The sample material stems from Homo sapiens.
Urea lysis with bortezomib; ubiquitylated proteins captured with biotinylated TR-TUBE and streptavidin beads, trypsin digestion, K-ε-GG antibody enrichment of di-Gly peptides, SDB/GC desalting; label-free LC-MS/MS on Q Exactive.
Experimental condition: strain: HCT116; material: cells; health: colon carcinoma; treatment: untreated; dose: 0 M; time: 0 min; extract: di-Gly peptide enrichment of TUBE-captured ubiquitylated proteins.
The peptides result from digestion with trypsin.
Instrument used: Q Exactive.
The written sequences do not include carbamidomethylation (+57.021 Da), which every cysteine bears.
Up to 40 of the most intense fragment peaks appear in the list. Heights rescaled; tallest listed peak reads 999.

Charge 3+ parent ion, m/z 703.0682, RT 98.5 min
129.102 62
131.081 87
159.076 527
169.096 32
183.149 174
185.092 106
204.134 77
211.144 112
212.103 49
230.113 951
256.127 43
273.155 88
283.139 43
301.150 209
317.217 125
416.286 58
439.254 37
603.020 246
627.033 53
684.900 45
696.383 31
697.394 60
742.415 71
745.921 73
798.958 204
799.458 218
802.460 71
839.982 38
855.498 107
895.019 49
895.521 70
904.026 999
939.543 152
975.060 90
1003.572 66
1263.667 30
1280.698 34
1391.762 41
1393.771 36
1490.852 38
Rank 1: TGAAPIIDVVRSGYYKVLGK, probability 0.99
Mass error: -0.5 ppm
Backbone bonds with an ion: 11 of 19
Protein match: Large ribosomal subunit protein uL15 (RPL27A, P46776)
Position in protein: 95-114
Residues whose order the peaks leave open: V9-K16, G19-K20
Fragment assignments:
y2	204.134
y3	317.217
y4	416.286
y12^2	684.900
y13^2	742.415
y14^2	798.958
y15^2	855.498
y16^2	904.026
y17^2	939.543
y18^2	975.060
y19^2	1003.572
b2	159.076
b3	230.113
b4	301.150
y1-H2O	129.102
y16-H2O^2	895.019
b3-H2O	212.103
b4-H2O	283.139
a2	131.081
a4	273.155
prec-NH3^3	697.394
int(AP)	169.096
int(PI-CO)	183.149
int(PI)	211.144
int(PIID)	439.254
y14^2+i	799.458
y16-H2O^2+i	895.521